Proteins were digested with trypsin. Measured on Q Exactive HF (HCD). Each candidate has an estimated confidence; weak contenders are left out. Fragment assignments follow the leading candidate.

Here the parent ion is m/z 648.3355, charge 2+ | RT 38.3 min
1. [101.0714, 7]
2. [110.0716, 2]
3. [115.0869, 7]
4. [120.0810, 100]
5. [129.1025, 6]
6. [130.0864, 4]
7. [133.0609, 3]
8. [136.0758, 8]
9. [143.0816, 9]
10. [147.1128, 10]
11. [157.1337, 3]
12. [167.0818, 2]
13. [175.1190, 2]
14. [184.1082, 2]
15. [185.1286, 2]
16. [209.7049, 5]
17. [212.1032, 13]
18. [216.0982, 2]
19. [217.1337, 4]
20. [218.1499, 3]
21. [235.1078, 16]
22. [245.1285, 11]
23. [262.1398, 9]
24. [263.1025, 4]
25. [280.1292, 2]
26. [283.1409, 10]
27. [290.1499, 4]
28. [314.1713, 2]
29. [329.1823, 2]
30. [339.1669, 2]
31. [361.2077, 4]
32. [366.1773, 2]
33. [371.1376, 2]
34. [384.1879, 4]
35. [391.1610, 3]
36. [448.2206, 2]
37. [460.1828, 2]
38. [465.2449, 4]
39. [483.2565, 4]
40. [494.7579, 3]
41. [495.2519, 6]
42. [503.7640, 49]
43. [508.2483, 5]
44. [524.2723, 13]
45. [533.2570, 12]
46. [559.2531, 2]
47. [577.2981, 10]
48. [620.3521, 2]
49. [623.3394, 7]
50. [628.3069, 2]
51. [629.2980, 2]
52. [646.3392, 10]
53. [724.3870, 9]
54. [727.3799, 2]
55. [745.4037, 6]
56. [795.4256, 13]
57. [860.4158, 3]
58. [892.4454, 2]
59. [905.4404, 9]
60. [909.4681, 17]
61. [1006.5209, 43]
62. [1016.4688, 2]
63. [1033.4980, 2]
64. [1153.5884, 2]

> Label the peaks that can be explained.
y1 +K at 147.1128 | y2 +D at 262.1398 | y3 +V at 361.2077 | y4 +Y at 524.2723 | y5 +V at 623.3394 | y6 +T at 724.3870 | y7 +A at 795.4256 | y8 +N at 909.4681 | y9 +P at 1006.5209 | y9²⁺ at 503.7640 | y10 +F at 1153.5884 | y10²⁺ at 577.2981 | b2 +AA at 143.0816 | b3 +F at 290.1499 | y1-H2O at 129.1025 | y1-NH3 at 130.0864 | y8-NH3 at 892.4454 | y9-H2O²⁺ at 494.7579 | y9-NH3²⁺ at 495.2519 | a2 at 115.0869 | int. PN-CO at 184.1082 | int. PN at 212.1032 | int. FP-CO at 217.1337 | int. FP at 245.1285 | int. PNA at 283.1409 | int. PNAT at 384.1879 | int. PNATV at 483.2565 | F immonium at 120.0810 | Y immonium at 136.0758

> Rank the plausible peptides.
AAFPNATVYVDK (prob. 99%)
Apparently also in the isolation window: DFQC[Carbamidomethyl]VIGEEAK, charge 2, m/z 648.30; its peaks: y2 at 218.1499 | b2 at 263.1025 | b3 at 391.1610 | y5 at 533.2570 | y6 at 646.3392 | y8 at 905.4404 | y9 at 1033.4980